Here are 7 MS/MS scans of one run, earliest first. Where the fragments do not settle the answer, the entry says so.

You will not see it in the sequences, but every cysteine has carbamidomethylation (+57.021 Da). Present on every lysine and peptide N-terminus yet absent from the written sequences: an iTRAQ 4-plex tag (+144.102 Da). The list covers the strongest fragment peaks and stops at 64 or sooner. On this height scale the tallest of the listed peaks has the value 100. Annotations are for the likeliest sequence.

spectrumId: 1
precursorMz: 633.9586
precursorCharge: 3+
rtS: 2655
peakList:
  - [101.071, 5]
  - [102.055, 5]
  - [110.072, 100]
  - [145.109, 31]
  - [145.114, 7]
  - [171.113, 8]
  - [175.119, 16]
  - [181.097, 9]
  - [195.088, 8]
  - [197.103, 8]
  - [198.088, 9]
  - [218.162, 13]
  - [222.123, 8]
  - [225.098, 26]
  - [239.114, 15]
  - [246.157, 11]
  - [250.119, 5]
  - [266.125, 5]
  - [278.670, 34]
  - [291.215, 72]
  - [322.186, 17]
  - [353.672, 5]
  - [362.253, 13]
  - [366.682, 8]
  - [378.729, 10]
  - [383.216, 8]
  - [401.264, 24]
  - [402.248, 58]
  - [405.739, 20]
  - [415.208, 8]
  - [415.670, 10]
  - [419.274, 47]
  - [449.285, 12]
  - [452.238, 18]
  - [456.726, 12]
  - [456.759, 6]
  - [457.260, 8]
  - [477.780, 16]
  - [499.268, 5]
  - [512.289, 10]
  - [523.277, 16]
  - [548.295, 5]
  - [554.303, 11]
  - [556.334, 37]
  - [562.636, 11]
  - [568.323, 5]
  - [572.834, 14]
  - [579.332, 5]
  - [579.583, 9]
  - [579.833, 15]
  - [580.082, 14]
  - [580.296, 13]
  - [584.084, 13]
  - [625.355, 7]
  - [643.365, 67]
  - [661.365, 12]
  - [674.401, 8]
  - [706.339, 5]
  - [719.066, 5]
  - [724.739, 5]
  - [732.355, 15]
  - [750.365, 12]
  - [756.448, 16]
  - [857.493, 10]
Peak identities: y1 = 291.215 | y2 = 419.274 | y3 = 556.334 | y3^2 = 278.670 | y4 = 643.365 | y4^2 = 322.186 | y5 = 756.448 | y5^2 = 378.729 | y6 = 857.493 | y7^2 = 477.780 | b1 = 246.157 | b2 = 383.216 | y2-18 = 401.264 | y2-17 = 402.248 | y4-18 = 625.355 | y8-98^2 = 512.289 | b3-98 = 452.238 | b4-98 = 523.277 | b5-98 = 580.296 | a1 = 218.162 | internal SH-28 = 197.103 | internal SH = 225.098 | internal HQ = 266.125 | Q immonium = 101.071 | H immonium = 110.072 | cleaved tag = 145.109
Best match: THS(+79.97)AGTS(+79.97)PTISHQK
Match confidence: 90%
Close rivals: THSAGT(+79.97)S(+79.97)PTISHQK (confidence 5%)
Chemical formula: C68[13C]6H124N22[15N]2O30P2
Backbone bonds with an ion: 9 of 13
Order not shown by the fragments: S3-S7

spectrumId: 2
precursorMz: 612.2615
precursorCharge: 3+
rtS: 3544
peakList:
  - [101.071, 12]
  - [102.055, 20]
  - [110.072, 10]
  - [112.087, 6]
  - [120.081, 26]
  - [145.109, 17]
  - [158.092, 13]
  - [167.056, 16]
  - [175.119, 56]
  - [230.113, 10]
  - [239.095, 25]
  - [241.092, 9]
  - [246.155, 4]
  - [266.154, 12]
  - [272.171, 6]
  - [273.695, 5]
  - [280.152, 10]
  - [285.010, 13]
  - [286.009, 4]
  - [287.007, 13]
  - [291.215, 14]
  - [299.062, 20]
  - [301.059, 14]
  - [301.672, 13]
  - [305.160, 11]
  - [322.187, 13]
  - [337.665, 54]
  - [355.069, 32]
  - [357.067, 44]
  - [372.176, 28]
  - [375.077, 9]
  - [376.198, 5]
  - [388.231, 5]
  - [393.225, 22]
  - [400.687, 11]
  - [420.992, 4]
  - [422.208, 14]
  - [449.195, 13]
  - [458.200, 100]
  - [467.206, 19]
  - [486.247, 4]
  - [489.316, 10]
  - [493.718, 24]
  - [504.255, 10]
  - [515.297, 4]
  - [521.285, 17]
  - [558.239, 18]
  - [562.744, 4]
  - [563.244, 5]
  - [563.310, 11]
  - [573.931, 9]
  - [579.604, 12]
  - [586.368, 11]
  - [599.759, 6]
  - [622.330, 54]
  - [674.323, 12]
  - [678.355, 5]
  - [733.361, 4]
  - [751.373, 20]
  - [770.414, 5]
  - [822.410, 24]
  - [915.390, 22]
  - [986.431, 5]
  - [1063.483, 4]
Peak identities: y1 = 175.119 | y2 = 322.187 | y3 = 393.225 | y4 = 521.285 | y5 = 622.330 | y6 = 751.373 | y7 = 822.410 | b3^2 = 280.152 | b4 = 674.323 | b4^2 = 337.665 | y1-17 = 158.092 | y2-17 = 305.160 | y3-17 = 376.198 | y4-17 = 504.255 | y6-18 = 733.361 | y10-98 = 1063.483 | b5-98^2 = 372.176 | b6-98^2 = 400.687 | b7-98 = 915.390 | b7-98^2 = 458.200 | b8-98 = 986.431 | b8-98^2 = 493.718 | b9-98^2 = 558.239 | a1 = 246.155 | prec-98^3 = 579.604 | internal TQ = 230.113 | Q immonium = 101.071 | E immonium = 102.055 | R-17 immonium = 112.087 | F immonium = 120.081 | cleaved tag = 145.109
Best match: EREDS(+79.97)GDAETQAFR
Match confidence: 99%
Chemical formula: C68[13C]3H112N22[15N]O32P
Backbone bonds with an ion: 9 of 13
Order not shown by the fragments: E1-E3, S5-D7

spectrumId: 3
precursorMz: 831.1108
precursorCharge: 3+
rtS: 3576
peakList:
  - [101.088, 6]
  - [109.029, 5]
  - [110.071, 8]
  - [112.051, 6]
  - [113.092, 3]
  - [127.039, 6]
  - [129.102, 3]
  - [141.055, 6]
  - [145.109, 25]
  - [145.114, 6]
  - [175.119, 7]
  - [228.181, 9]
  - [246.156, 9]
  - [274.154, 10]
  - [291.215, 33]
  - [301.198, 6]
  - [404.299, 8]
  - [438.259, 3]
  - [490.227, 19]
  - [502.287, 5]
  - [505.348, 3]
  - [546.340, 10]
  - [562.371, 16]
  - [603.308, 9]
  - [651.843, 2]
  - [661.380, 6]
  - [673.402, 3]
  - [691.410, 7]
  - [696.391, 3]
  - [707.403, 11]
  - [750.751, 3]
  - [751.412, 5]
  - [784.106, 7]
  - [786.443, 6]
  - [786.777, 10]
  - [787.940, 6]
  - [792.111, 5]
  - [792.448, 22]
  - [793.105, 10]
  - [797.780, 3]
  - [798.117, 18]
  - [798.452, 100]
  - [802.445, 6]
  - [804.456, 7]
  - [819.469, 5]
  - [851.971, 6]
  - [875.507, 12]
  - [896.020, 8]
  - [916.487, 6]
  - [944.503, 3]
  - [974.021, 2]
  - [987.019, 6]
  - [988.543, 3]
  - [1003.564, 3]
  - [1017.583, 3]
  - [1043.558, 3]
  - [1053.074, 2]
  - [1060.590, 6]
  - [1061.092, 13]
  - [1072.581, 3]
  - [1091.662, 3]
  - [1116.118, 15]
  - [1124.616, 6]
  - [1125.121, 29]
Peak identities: y1 = 291.215 | y2 = 404.299 | y3 = 505.348 | y4 = 562.371 | y5 = 691.410 | y6 = 819.469 | y7 = 1091.662 | y7^2 = 546.340 | y9^2 = 661.380 | b1 = 274.154 | b3 = 490.227 | b4 = 603.308 | b5 = 875.507 | b5^2 = 438.259 | b6 = 1003.564 | b6^2 = 502.287 | y5-18 = 673.402 | y6-17 = 802.445 | y12-98^2 = 896.020 | y15-98^2 = 1060.590 | b7-98 = 1072.581 | b9-98^2 = 651.843 | b10-98^2 = 787.940 | b11-98^2 = 851.971 | b12-98^2 = 916.487 | a1 = 246.156 | prec-98^3 = 798.452 | cleaved tag = 145.109 | y15-98^2 iso1 = 1061.092
Best match: ESELKQS(+79.97)TEKQEGTLK
Match confidence: 90%
Close rivals: ESELKQST(+79.97)EKQEGTLK (confidence 5%)
Chemical formula: C92[13C]12H180N25[15N]4O38P
Backbone bonds with an ion: 13 of 15
Order not shown by the fragments: S2-E3, T8-E9

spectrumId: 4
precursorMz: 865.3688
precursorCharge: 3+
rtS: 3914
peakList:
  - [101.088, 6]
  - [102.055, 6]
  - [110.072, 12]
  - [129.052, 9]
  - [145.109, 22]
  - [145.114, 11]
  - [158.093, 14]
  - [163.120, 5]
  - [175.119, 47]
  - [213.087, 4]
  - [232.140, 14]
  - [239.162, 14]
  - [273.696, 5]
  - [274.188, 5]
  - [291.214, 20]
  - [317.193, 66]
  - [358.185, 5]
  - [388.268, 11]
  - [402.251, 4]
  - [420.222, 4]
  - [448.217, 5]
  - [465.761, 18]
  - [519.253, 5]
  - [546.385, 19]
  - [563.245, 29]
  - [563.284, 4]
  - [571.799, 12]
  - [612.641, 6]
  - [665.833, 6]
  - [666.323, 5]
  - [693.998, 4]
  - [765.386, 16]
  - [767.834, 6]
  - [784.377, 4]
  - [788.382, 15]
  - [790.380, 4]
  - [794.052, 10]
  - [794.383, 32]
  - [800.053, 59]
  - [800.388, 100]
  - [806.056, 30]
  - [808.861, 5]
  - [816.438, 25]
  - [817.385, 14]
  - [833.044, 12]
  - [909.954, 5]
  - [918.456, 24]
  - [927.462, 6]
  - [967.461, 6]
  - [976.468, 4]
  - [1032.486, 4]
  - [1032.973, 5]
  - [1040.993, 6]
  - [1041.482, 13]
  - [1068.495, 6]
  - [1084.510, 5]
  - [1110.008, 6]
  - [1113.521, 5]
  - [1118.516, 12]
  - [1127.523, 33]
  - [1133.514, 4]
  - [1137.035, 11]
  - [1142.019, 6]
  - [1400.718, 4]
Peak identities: y1 = 175.119 | y3 = 317.193 | y5 = 519.253 | y6 = 666.323 | y7 = 765.386 | y10 = 1068.495 | b1 = 232.140 | b3 = 448.217 | b4 = 563.245 | y1-17 = 158.093 | y17-98^2 = 967.461 | b17-98^2 = 1032.973 | a3 = 420.222 | E immonium = 102.055 | cleaved tag = 145.109
Best match: SSEDS(+79.97)GSRKGS(+79.97)SSEVFSDAAR
Match confidence: 35%
Close rivals: SSEDS(+79.97)GS(+79.97)RKGSSSEVFSDAAR (confidence 30%); SSEDSGS(+79.97)RKGS(+79.97)SSEVFSDAAR (confidence 20%)

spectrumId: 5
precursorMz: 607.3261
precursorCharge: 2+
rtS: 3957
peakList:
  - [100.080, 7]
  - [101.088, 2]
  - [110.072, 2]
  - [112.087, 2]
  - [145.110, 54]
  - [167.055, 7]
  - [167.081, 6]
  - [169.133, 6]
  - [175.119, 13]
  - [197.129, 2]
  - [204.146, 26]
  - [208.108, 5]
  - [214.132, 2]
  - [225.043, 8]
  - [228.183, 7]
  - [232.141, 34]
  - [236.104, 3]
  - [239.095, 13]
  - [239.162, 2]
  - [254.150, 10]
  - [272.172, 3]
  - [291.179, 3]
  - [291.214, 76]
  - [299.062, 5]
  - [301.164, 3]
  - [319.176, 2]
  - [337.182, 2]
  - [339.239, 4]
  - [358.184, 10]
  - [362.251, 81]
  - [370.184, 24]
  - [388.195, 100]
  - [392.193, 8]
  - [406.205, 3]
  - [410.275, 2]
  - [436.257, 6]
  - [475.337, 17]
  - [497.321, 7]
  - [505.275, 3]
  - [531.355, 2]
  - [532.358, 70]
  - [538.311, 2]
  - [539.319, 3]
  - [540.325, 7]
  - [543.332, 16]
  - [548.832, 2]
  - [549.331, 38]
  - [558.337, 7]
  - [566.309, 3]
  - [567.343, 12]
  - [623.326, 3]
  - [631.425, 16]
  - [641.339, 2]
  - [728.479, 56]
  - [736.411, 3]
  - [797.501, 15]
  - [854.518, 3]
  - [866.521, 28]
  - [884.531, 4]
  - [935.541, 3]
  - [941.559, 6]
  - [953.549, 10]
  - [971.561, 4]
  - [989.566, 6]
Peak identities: y1 = 291.214 | y2 = 362.251 | y3 = 475.337 | y4 = 532.358 | y5 = 631.425 | y6 = 728.479 | b1 = 232.141 | b2 = 319.176 | y7-98 = 797.501 | y8-98 = 884.531 | b2-18 = 301.164 | b3-98 = 388.195 | b6-98 = 641.339 | a1 = 204.146 | a2 = 291.179 | prec-98^2 = 558.337 | internal PV-28 = 169.133 | internal PV = 197.129 | internal PVG = 254.150 | cleaved tag = 145.110
Best match: SSS(+79.97)PVGLAK
Match confidence: 99%
Chemical formula: C44[13C]6H89N12[15N]2O18P
Backbone bonds with an ion: 8 of 8
Order not shown by the fragments: none

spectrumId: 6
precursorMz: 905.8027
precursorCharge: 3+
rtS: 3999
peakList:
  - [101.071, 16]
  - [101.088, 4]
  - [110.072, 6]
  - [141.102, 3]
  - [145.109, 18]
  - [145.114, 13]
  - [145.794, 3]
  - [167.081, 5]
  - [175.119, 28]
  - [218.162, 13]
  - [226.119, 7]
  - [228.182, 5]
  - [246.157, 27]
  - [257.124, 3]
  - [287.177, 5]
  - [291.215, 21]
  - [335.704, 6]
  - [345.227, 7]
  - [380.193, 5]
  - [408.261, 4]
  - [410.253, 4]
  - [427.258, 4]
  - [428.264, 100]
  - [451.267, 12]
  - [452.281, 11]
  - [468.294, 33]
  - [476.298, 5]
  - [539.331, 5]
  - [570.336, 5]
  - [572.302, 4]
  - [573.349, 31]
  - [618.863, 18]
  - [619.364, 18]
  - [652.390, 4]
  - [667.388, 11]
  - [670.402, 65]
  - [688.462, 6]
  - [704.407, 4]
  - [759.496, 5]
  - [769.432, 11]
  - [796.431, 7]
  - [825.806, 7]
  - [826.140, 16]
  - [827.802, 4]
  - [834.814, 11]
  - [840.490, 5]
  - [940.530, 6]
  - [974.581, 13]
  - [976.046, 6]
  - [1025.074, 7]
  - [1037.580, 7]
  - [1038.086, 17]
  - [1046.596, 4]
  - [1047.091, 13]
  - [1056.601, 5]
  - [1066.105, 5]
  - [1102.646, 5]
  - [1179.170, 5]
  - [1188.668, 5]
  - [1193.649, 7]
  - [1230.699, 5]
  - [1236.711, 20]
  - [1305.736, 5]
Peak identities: y1 = 291.215 | y3 = 476.298 | y4 = 573.349 | y4^2 = 287.177 | y5 = 670.402 | y5^2 = 335.704 | b4 = 688.462 | b5 = 759.496 | b7^2 = 452.281 | b8 = 974.581 | b9 = 1102.646 | b10 = 1230.699 | internal GAQ = 257.124 | internal GPQP = 380.193 | Q immonium = 101.071 | cleaved tag = 145.109
Best match: KSLAASGAQQPDS(+79.97)PGGPQPPGQK
Match confidence: 90%
Chemical formula: C105[13C]9H188N32[15N]3O39P
Backbone bonds with an ion: 10 of 22
Order not shown by the fragments: K1-A4, S6-G7, P11-Q18, G21-Q22

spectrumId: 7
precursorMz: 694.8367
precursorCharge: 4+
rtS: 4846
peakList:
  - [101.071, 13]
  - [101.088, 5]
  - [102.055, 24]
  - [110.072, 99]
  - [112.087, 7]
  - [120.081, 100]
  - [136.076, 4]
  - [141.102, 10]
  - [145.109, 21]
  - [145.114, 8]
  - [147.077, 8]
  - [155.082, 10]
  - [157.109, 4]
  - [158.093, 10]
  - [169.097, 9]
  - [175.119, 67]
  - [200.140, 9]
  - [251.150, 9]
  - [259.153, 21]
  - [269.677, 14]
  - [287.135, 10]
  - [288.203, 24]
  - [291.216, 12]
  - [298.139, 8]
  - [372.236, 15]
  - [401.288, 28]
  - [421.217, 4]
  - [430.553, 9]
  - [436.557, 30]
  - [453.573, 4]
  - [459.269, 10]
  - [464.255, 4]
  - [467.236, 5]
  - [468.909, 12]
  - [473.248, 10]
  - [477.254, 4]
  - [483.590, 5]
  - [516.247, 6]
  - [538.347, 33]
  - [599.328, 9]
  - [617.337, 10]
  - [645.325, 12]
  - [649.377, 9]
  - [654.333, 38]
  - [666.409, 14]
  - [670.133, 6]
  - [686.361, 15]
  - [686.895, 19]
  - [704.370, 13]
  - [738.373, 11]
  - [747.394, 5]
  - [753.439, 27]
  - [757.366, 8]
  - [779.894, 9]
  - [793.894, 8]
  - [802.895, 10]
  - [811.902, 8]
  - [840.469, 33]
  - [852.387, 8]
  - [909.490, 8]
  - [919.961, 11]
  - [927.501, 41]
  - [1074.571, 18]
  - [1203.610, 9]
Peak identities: y1 = 175.119 | y2 = 288.203 | y3 = 401.288 | y4 = 538.347 | y4^2 = 269.677 | y5 = 666.409 | y6 = 753.439 | y7 = 840.469 | y8 = 927.501 | y8^2 = 464.255 | y9 = 1074.571 | y10 = 1203.610 | y12^2 = 686.361 | b1 = 259.153 | b2 = 372.236 | b3 = 459.269 | b5 = 617.337 | b6 = 704.370 | b7^2 = 421.217 | y1-18 = 157.109 | y1-17 = 158.093 | y5-17 = 649.377 | y8-18 = 909.490 | b5-18 = 599.328 | b12-98^2 = 654.333 | b14-98^2 = 738.373 | b15-98^2 = 802.895 | internal PA-28 = 141.102 | internal GP = 155.082 | internal PA = 169.097 | internal HL = 251.150 | internal PAE = 298.139 | Q immonium = 101.071 | E immonium = 102.055 | H immonium = 110.072 | R-17 immonium = 112.087 | F immonium = 120.081 | cleaved tag = 145.109
Best match: NLSSASHGPRSS(+79.97)PAEFSSSQHLLR
Match confidence: 90%
Close rivals: NLSSASHGPRS(+79.97)SPAEFSSSQHLLR (confidence 5%)
Chemical formula: C111[13C]3H183N37[15N]O41P
Backbone bonds with an ion: 17 of 23
Order not shown by the fragments: S4-A5, G8-S12, P13-A14

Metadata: This sample is of Mus musculus origin. Conditions of this sample: material: primary astrocytes; extract: singly phosphorylated peptides; fraction: 2. The digesting enzyme was trypsin. Which instrument? Q Exactive.